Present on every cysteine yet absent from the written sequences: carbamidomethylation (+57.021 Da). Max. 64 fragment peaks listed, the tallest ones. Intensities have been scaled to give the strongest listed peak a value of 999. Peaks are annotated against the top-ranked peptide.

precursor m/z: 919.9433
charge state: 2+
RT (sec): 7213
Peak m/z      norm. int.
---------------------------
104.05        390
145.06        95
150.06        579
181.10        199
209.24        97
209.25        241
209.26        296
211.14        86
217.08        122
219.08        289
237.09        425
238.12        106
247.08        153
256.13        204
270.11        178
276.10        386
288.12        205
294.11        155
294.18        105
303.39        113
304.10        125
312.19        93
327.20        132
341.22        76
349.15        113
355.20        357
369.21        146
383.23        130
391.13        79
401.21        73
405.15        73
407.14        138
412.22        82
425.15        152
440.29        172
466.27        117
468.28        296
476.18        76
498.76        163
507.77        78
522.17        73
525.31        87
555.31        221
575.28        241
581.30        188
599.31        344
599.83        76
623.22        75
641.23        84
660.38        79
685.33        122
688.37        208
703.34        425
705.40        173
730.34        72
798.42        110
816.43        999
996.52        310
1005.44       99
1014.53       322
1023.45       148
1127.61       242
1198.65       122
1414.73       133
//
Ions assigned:
| m/z | ion |
|---|---|
| 104.05 | M immonium |
| 145.06 | int GS |
| 150.06 | y1 |
| 211.14 | b2 |
| 217.08 | int TD |
| 219.08 | y2-H2O |
| 237.09 | y2 |
| 238.12 | int PSA-H2O |
| 247.08 | int DM |
| 256.13 | int PSA |
| 270.11 | int ATD-H2O |
| 276.10 | y3-H2O |
| 288.12 | int ATD |
| 294.11 | y3 |
| 294.18 | int PTL-H2O |
| 304.10 | int DMG |
| 312.19 | int PTL |
| 341.22 | a4 |
| 349.15 | int GYQ |
| 355.20 | int PSAV |
| 369.21 | b4 |
| 383.23 | int PTLA |
| 391.13 | int DMGS |
| 401.21 | int LATD |
| 405.15 | int TDMG |
| 407.14 | y4-H2O |
| 412.22 | int PSAVG |
| 425.15 | y4 |
| 440.29 | a5 |
| 468.28 | b5 |
| 522.17 | y5-H2O |
| 525.31 | b6 |
| 575.28 | int PSAVGY |
| 599.31 | int PTLATD |
| 623.22 | y6-H2O |
| 641.23 | y6 |
| 688.37 | b7 |
| 798.42 | b8-H2O |
| 816.43 | b8 |
| 996.52 | b10-H2O |
| 1005.44 | y10-H2O |
| 1014.53 | b10 |
| 1023.45 | y10 |
| 1127.61 | b11 |
| 1198.65 | b12 |
| 1414.73 | b14 |
Peptide call: IPSAVGYQPTLATDMGSM
Match confidence: confident, 99%
Also possible: none close
Calculated monoisotopic mass: 1837.8590 Da
Explained intensity: 76%
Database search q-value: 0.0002
Termini: one end was not made by the enzyme
Residues the ladder does not order: I1-P2, S3-A4, P9-T10, T13-D14

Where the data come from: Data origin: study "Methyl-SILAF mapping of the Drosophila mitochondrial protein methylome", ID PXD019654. Organism(s): Drosophila melanogaster. The digestion used trypsin. Fragmentation method: HCD.